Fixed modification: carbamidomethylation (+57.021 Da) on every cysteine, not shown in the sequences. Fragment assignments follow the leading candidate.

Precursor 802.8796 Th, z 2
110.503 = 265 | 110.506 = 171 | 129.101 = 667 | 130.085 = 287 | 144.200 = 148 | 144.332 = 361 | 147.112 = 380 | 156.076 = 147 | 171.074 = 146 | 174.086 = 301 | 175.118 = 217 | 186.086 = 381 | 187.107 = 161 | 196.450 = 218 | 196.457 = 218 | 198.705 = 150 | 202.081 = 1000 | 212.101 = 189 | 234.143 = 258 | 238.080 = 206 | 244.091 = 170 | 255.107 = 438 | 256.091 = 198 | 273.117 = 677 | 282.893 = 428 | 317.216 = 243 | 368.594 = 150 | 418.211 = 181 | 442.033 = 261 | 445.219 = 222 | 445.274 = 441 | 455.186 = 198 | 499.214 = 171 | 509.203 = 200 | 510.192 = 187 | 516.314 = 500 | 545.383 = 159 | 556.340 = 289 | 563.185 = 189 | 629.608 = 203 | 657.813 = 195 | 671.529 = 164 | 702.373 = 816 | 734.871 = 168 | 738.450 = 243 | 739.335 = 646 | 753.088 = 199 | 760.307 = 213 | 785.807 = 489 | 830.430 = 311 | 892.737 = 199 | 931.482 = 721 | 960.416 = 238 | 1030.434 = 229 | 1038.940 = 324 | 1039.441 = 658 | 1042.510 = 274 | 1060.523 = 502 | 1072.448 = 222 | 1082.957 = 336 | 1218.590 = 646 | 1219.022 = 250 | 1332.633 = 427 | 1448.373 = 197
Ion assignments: 147.112 is y1 +K | 317.216 is y3 +GI | 445.274 is y5 +GA | 516.314 is y6 +A | 702.373 is y8 +GE | 830.430 is y9 +Q | 931.482 is y10 +T | 1060.523 is y11 +E | 1218.590 is y13 +GT | 1332.633 is y14 +N | 202.081 is b2 +NS | 273.117 is b3 +A | 129.101 is y1-H2O | 130.085 is y1-NH3 | 1042.510 is y11-H2O | 657.813 is y14-H2O²⁺ | 255.107 is b3-H2O | 256.091 is b3-NH3 | 174.086 is a2 | 186.086 is internal AN
Candidate: NSANGTETQGEAGAGIK
Estimated confidence: high
Formula: C63H105N21O28
Calculated monoisotopic mass: 1603.7438 Da
Matched intensity: 47%
Bond coverage: 11 of 16
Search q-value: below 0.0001
Measured neutral mass: 1603.745 Da
Order not shown by the fragments: N1-S2, G5-T6, G10-E11, G13-A14, G15-I16

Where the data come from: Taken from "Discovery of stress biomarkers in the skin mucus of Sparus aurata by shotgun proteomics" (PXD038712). The sample comes from Sparus aurata. Enzymatic digestion was performed using trypsin. Recorded on Q Exactive.